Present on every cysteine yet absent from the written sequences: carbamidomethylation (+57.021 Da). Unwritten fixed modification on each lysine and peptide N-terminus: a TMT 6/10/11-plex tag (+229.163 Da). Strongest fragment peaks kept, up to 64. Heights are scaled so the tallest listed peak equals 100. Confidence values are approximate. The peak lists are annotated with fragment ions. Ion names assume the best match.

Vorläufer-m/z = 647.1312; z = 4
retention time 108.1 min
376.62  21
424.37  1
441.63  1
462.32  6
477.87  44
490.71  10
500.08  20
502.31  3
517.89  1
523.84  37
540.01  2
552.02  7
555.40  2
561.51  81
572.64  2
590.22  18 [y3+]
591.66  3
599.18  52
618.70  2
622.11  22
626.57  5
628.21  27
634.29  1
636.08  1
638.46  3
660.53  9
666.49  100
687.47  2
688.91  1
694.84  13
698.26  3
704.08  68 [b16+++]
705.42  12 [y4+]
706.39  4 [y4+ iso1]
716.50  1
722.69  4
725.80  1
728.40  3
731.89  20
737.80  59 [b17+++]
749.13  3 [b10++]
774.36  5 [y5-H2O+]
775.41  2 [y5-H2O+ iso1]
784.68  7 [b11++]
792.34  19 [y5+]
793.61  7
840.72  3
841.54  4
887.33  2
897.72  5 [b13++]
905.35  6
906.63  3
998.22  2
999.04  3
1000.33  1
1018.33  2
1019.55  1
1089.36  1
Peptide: KNGGLGHM[+15.9949]NIALLSDLTK
Posterior probability: 0.99
Mods: oxidation on M8
Molecular formula: C105[13C]12H200N27[15N]3O32S
Calculated monoisotopic mass: 2584.4979 Da
Bonds covered: 7 of 17
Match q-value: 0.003
From protein: Thioredoxin-dependent peroxide reductase, mitochondrial (PRDX3, P30048)
Residues: 149-166
Measured neutral mass: 2584.496 Da

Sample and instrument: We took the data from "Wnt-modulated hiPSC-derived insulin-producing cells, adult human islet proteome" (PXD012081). The sample was sourced from Homo sapiens. Sample details: run type: fraction series; material: hiPSC-derived pancreatic endocrine cells and adult pancreatic islets (mixed in TMT pool); extract: basic pH reversed-phase peptide fraction. Enzyme used for proteolysis: trypsin. Instrument: Orbitrap Fusion; fragmentation: CID. Fragments were measured at unit resolution, so match them within 0.5 m/z.